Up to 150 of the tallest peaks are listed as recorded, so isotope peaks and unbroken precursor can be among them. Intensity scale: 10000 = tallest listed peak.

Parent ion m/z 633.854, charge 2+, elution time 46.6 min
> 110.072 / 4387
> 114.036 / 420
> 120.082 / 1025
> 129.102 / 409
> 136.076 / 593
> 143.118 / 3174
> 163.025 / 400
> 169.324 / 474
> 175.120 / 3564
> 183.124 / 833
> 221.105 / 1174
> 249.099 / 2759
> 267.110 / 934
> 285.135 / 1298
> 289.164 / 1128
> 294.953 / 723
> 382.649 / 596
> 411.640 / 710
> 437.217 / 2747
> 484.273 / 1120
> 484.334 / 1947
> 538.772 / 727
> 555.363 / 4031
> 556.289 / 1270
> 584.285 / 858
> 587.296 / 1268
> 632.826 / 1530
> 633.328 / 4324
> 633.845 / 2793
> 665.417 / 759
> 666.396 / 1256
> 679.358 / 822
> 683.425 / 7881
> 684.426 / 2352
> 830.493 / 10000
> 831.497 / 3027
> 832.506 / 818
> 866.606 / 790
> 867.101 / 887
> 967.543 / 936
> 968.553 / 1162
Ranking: {"GLEHFQAPLVR": "99%"}
Formula: C58H91N17O15; Bonds covered: 5 of 10; Protein: Opioid growth factor receptor (OGFR, Q9NZT2); Residues: 224-234; Organism: Homo sapiens; Order not fixed by the main ion series: G1-E3, A7-V10
Fragment ions:
ion	m/z
y1	175.120
y5	555.363
y6	683.425
y7	830.493
y8	967.543
y8++	484.273
b4	437.217
b5	584.285
y6-NH3	666.396
a2	143.118
a5	556.289
internal EH-H2O	249.099
internal EH	267.110
internal HF	285.135
imm H	110.072
imm F	120.082
y6 13C	684.426
y7 13C	831.497
y7 13C2	832.506

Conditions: The biological material was derived from Homo sapiens. Fragmentation technique: HCD.